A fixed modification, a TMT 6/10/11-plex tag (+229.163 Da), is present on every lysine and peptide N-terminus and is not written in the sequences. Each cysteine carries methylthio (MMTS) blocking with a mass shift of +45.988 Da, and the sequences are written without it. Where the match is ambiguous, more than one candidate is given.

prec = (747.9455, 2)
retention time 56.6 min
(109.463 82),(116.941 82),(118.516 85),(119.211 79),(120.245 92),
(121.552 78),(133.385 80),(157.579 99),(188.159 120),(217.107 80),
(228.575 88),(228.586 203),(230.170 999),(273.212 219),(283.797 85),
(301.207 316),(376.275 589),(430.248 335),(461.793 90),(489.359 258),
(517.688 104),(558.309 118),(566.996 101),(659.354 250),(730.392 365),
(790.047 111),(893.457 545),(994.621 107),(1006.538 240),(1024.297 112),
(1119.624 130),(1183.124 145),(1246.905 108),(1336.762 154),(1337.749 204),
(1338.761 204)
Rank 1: AEAGTAYIIK
Match probability: 90%
Modifications: only the fixed ones
Calculated monoisotopic mass: 1493.8859 Da
Share of listed intensity explained: 63%
Backbone bonds with an ion: 9 of 9
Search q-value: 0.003
Protein: Protein phosphatase 1 regulatory subunit 3A (PPP1R3A, Q00756)
Organism: Oryctolagus cuniculus
Measured neutral mass: 1493.876 Da
Order not shown by the fragments: none
Fragment matches: 230.170 cleaved tag, 376.275 y1+, 893.457 b7+, 730.392 b6+, 430.248 b2+, 301.207 b1+, 489.359 y2+, 659.354 b5+, 1006.538 b8+, 273.212 a1+, 1119.624 b9+, 558.309 b4+, 994.621 y7+

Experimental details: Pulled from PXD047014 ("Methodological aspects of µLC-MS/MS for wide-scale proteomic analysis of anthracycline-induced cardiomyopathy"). Taxonomy: Oryctolagus cuniculus. Recorded for this sample: strain: New Zealand White; material: left ventricular myocardium; tmt channels: daunorubicin-treated and saline control, 3 animals each. The sample was digested using trypsin. The instrument in this experiment was Q Exactive; ions were fragmented by HCD.